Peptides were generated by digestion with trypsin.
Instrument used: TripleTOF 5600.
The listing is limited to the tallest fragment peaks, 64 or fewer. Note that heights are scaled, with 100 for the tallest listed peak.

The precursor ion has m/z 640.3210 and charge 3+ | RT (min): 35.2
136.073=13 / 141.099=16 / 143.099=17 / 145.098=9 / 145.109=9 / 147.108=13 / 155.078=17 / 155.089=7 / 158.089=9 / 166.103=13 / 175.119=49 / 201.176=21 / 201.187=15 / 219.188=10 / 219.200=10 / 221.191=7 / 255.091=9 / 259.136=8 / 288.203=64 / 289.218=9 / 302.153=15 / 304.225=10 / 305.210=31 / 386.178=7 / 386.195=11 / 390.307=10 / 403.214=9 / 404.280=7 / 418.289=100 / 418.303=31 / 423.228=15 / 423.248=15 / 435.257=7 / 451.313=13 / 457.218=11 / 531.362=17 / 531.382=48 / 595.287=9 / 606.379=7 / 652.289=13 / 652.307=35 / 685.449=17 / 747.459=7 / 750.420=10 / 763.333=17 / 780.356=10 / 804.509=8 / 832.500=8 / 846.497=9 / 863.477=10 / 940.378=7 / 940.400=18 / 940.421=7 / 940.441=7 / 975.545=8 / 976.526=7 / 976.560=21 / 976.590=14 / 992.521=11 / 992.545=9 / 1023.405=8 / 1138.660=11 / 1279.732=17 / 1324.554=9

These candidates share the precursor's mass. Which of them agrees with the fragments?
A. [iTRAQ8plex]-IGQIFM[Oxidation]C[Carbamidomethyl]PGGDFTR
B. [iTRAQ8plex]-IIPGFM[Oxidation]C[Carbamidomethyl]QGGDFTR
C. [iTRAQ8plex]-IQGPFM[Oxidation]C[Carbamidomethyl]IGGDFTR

Candidate B. The counts of b and y ions that match are 5 for A, 9 for B and 5 for C.

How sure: almost certain, 99%
Peak assignments: y1 (175.12); y2-17 (259.14); int(PGF) (302.15); a1 (390.31); b1 (418.30); y3 (423.23); b2 (531.38); y5 (595.29); y6 (652.31); b4 (685.45); y7-17 (763.33); y7 (780.36); y8 (940.40)